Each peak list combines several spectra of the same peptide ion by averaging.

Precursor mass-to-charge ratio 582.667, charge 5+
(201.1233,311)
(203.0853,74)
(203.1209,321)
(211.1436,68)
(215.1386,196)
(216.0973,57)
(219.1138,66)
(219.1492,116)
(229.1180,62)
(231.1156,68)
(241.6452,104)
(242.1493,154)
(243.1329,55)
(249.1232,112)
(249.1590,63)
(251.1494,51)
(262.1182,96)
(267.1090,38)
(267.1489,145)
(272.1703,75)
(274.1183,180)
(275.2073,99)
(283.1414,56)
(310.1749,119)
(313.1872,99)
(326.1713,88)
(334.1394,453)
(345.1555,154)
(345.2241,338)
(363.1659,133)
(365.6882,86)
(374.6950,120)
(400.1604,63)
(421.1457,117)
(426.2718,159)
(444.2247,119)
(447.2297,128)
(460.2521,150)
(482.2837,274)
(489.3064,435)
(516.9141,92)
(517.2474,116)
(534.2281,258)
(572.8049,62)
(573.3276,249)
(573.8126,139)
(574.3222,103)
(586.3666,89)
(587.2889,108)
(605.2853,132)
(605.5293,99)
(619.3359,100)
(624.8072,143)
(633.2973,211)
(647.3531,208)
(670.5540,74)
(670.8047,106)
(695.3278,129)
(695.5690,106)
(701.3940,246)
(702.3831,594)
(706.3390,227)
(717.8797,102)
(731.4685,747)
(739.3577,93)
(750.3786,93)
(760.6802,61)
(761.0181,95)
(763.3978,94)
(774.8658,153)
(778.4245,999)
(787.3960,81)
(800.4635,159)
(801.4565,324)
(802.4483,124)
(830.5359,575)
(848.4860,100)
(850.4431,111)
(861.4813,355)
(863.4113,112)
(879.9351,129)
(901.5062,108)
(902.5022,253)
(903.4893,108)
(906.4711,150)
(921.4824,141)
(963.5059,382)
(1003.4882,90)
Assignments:
* 345.2241 = y3
* 482.2837 = y4
* 241.6452 = y4++
* 619.3359 = y5
* 310.1749 = y5++
* 374.6950 = y6++
* 863.4113 = y7
* 326.1713 = y8+++
* 624.8072 = y11++
* 706.3390 = y12++
* 774.8658 = y13++
* 516.9141 = y13+++
* 879.9351 = y15++
* 760.6802 = y19+++
* 231.1156 = b2
* 365.6882 = y6-H2O++
* 587.2889 = y10-H2O++
* 203.1209 = a2
* 517.2474 = y13+++ isotope
* 761.0181 = y19+++ isotope
Possible identities:
1. MVDFHGWM(+15.99)MPLHYGSQIDEHHAVR [50%]
2. MVDFHGWMM(+15.99)PLHYGSQIDEHHAVR [45%]
Too few site-determining ions to place the modification firmly.
Taxon: Escherichia coli

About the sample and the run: In terms of species, the sample is from Escherichia coli. Fragmentation: HCD.